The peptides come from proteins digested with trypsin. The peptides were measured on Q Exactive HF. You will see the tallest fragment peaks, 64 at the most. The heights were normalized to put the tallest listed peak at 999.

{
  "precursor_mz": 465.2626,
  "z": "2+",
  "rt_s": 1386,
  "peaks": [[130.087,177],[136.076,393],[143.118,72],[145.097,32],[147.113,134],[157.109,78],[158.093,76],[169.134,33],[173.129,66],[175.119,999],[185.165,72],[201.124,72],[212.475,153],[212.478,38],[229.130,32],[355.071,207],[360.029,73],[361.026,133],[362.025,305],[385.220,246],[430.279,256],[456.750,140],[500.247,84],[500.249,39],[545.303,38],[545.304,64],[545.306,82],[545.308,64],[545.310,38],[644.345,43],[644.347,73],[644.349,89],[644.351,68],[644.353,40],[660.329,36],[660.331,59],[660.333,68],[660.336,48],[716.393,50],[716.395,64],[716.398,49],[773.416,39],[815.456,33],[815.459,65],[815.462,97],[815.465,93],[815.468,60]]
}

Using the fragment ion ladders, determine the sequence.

Precursor (2+) at m/z 465.2626: neutral mass 928.511 Da.

y ladder as read from the C-terminus, with water plus a proton (19.018) as the base:
y1 175.119: +156.101 = R
y ion 430.279: +255.160 = a gap that fits R + V (order open)
y ion 545.304: +115.025 = D
y ion 660.331: +115.027 = maybe D
y ion 773.416: +113.085 = L/I
MH+ exceeds the last y ion by 156.10, corresponding to R

b-ion ladder, read starting at the N-terminus, from a single proton (1.007):
b ion 385.220: +384.213 = a gap, left open
b ion 500.247: +115.027 = D

Putting the steps together: RL<115.027>D<255.160>R. This is not a full sequence. Read L as L or I.

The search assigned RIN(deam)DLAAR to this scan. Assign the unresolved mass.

N(deam) accounts for the 115.027 gap (calc. 115.027).
LAA accounts for the 255.160 gap (calc. 255.158).
Total: 928.509 Da calculated, 928.511 Da from the precursor.

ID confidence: 99%
Labelled peaks: y1-H2O 157.109; y1-NH3 158.093; y1 175.119; y2-NH3 229.130; b3 385.220; y4 430.279; parent-NH3^2 456.750; b4 500.247; y5 545.304; y6 660.331; y7 773.416